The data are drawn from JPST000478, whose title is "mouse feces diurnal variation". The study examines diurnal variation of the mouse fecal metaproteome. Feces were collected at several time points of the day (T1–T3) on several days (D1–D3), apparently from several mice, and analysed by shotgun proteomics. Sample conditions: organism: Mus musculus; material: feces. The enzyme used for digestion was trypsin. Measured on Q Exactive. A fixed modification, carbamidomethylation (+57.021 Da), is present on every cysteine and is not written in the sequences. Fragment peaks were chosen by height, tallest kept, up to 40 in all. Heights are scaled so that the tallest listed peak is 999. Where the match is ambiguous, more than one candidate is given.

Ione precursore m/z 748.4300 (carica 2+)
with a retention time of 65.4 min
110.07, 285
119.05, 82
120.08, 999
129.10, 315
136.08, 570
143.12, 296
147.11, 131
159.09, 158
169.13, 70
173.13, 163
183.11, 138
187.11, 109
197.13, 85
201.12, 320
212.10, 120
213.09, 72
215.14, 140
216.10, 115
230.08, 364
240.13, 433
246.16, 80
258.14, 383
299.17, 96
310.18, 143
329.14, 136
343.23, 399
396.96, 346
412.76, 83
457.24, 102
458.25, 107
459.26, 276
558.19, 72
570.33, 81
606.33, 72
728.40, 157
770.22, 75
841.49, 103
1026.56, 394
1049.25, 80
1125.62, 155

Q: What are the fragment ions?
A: 147.11 = y1+ | 310.18 = y2+ | 457.24 = y3+ | 570.33 = y4+ | 728.40 = y6+ | 841.49 = y7+ | 1026.56 = y9+ | 1125.62 = y10+ | 201.12 = b2+ | 258.14 = b3+ | 129.10 = y1-H2O+ | 183.11 = b2-H2O+ | 240.13 = b3-H2O+ | 173.13 = a2+ | 197.13 = internal LT-H2O | 215.14 = internal LT | 299.17 = internal NAL | 120.08 = imm. F | 136.08 = imm. Y

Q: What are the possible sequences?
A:
1) ISGIVNALTGIFYK, almost certain

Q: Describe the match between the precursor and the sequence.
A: The error is +0.6 ppm relative to the theoretical m/z of 748.4296.